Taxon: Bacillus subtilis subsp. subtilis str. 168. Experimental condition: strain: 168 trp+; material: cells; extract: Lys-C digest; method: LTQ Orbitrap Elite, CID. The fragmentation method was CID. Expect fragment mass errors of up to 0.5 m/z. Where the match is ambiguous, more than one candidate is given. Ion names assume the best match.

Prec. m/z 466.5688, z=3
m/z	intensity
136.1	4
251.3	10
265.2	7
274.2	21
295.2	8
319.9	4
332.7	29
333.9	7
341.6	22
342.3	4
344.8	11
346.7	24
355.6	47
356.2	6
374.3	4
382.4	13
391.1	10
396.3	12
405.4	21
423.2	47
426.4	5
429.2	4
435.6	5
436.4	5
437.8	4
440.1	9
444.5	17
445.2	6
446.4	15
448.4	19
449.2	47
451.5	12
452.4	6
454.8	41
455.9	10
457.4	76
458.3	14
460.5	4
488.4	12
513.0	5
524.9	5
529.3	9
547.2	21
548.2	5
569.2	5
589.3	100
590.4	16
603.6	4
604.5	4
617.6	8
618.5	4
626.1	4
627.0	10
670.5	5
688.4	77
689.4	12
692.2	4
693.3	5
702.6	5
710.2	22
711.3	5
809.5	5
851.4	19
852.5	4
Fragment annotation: {"374.3": "y3 +LNK", "488.4": "y4 +N", "589.3": "y5 +T", "295.2": "y5 2+", "688.4": "y6 +V", "344.8": "y6 2+", "851.4": "y7 +Y", "426.4": "y7 2+", "547.2": "b4", "274.2": "b4 2+", "710.2": "b5 +Y", "355.6": "b5 2+", "809.5": "b6 +V", "405.4": "b6 2+", "569.2": "b9 2+ +TNL", "429.2": "b3-NH3", "529.3": "b4-H2O", "692.2": "b5-H2O", "346.7": "b5-H2O 2+", "136.1": "Y immonium", "548.2": "b4 isotope", "590.4": "y5 isotope", "689.4": "y6 isotope", "711.3": "b5 isotope", "852.5": "y7 isotope"}
Possible identities:
1) [+57.0215]-HHNTYVTNLNK [0.60]
2) HH[+57.0215]NTYVTNLNK [0.05]
3) H[+57.0215]HNTYVTNLNK [0.05]
The peaks do not settle the modification site.